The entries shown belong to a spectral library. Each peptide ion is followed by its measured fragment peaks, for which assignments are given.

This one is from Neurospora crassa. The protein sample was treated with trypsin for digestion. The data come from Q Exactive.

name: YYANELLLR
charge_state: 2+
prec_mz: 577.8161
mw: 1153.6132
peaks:
101.071 <19> / 102.055 <26> imm. E / 104.053 <25>
110.071 <54> / 112.087 <22> imm. R-17 / 116.071 <19>
119.049 <32> / 120.081 <110> / 129.066 <19>
129.102 <68> / 130.086 <19> / 131.081 <17>
133.061 <49> / 136.076 <999> imm. Y / 143.082 <15>
144.080 <10> / 147.113 <25> / 156.102 <17>
158.093 <24> y(1)-17 / 159.076 <19> / 159.092 <26>
169.061 <20> / 171.091 <24> / 171.113 <10>
173.129 <20> / 175.119 <217> y(1) / 183.113 <82>
183.149 <18> / 185.056 <11> / 185.165 <19>
186.087 <21> internal AN / 197.128 <22> / 199.181 <17> internal LL-28
201.123 <161> / 207.112 <36> internal YA-28 / 211.107 <29>
215.139 <19> / 227.176 <26> internal LL / 228.135 <20>
229.117 <41> / 233.164 <37> / 235.108 <11> internal YA
244.093 <24> internal NE / 254.120 <15> / 260.139 <22>
271.176 <25> y(2)-17 / 288.204 <41> y(2) / 299.139 <380> a(2)
315.131 <55> internal ANE / 322.188 <23> / 327.134 <66> b(2)
331.209 <26> / 351.166 <24> / 355.162 <20>
357.177 <22> internal NEL / 383.195 <11> / 384.260 <28> y(3)-17
401.286 <59> y(3) / 411.187 <20> / 428.216 <39> internal ANEL
430.277 <39> / 514.371 <92> y(4) / 522.303 <31>
541.297 <19> / 543.362 <57> / 551.221 <50>
619.323 <29> / 625.409 <10> y(5)-18 / 636.344 <77>
642.428 <31> / 643.413 <50> y(5) / 740.430 <21> y(6)-17
756.474 <59> / 757.455 <159> y(6) / 767.383 <59>
811.467 <40> y(7)-17 / 828.492 <439> y(7) / 854.418 <72>
925.457 <106> / 926.444 <52> / 991.556 <103> y(8)
Estimated probability: 99%